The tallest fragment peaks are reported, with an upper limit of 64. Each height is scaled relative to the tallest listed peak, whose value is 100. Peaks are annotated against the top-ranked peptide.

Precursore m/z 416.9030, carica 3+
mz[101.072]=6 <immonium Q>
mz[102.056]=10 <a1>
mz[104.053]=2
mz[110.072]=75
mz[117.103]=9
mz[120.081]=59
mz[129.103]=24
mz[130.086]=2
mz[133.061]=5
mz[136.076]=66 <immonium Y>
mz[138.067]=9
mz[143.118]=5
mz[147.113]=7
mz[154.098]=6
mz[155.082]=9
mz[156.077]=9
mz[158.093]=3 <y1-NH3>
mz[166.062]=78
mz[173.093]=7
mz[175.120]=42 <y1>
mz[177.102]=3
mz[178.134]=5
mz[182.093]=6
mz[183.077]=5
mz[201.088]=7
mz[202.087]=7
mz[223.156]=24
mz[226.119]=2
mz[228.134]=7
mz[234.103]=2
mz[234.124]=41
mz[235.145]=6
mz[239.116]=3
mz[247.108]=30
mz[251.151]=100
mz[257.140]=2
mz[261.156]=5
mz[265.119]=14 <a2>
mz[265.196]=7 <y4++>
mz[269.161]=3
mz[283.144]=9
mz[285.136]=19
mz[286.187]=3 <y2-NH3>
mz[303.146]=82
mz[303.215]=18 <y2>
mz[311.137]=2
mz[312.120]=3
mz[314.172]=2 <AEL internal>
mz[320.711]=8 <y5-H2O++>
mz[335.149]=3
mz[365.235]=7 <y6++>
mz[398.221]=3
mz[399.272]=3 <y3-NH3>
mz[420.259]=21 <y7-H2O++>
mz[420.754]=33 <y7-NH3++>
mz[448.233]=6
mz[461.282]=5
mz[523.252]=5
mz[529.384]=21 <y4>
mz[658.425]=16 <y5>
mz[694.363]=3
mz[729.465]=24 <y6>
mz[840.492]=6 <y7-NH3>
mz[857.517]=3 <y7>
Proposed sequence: EYVQAELLKR, 99%
Modified residues: none; Molecular formula: C56H93N15O17; Error: -0.2 ppm; Matched intensity: 31%; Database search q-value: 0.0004; Protein's organism: Neurospora crassa

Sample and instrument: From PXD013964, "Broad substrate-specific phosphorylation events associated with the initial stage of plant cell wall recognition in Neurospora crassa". Sampled organism(s): Neurospora crassa. Experimental condition: strain: FGSC 2489; genotype: wild type; medium: Vogel's salts, pre-grown on 2% sucrose; treatment: cellobiose; dose: 0.5%; time: 2 minute. The protease here was trypsin. Mass spectrometer used: Q Exactive.